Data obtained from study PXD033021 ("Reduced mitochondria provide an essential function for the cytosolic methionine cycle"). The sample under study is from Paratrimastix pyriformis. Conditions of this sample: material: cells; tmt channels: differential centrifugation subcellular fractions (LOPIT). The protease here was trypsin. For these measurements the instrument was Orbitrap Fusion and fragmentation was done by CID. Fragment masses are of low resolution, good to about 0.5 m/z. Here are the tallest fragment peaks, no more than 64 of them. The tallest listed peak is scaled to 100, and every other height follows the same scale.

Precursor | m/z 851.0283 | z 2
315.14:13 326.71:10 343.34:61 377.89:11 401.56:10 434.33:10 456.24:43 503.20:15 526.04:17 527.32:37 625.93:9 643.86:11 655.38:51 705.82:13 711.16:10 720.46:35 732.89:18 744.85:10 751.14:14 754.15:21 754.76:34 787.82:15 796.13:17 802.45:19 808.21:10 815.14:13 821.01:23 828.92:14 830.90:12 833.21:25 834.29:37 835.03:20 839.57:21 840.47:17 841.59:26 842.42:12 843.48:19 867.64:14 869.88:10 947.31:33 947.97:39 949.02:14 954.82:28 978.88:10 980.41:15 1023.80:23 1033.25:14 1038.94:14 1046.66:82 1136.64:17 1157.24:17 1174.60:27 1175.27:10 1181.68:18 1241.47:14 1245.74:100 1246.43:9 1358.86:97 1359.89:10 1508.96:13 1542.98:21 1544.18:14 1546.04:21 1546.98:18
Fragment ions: y8 (834.29), y9 +I (947.31), y10 +V (1046.66), y11 +Q (1174.60), y12 +A (1245.74), y13 +I (1358.86), b1 +[TMT6plex]-L (343.34), b2 +I (456.24), b3 +A (527.32), b4 +Q (655.38), b5 +V (754.76), b6 +I (867.64), b9-H2O (1136.64), b13-H2O (1508.96), a1 (315.14), a6 (839.57), y13 isotope (1359.89)
What it could be: {"[TMT6plex]-LIAQVISSLTASLR": "secure, 99%"}
Formula: C73[13C]4H138N19[15N]O22; Theoretical neutral mass: 1700.0399 Da; Precursor error: +1.3 ppm; Explained intensity: 47%; Residues the ladder does not order: S7-R14